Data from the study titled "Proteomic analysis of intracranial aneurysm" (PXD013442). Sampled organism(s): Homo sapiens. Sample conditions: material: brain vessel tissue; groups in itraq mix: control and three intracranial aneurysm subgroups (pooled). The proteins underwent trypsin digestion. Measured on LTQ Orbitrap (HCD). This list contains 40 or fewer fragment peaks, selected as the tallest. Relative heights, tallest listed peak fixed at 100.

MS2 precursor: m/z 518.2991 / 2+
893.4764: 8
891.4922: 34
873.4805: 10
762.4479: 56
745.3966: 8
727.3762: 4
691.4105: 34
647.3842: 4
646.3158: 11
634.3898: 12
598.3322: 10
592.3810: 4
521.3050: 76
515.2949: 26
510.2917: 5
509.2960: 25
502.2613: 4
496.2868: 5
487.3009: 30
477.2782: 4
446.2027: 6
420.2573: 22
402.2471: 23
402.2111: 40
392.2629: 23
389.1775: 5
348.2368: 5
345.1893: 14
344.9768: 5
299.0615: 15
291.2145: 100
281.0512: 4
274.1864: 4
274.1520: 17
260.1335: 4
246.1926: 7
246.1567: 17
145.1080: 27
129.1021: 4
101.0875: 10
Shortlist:
1) (itraq4)-EAGITEK(itraq4) [high]
Theoretical neutral mass: 1034.5852 Da
Precursor error: -1.5 ppm
Intensity explained: 75%
Cleavages seen: 6 of 6
From protein: Triosephosphate isomerase (TPI1, P60174)
Observed mass: 1034.584 Da
Ions assigned: 145.11 -> whole tag; 246.16 -> a1; 274.15 -> b1; 274.19 -> y1-NH3; 291.21 -> y1; 345.19 -> b2; 402.21 -> b3; 402.25 -> y2-H2O; 420.26 -> y2; 487.30 -> a4; 509.30 -> precursor-H2O(2+); 515.29 -> b4; 521.31 -> y3; 598.33 -> b5-H2O; 634.39 -> y4; 691.41 -> y5; 727.38 -> b6-H2O; 762.45 -> y6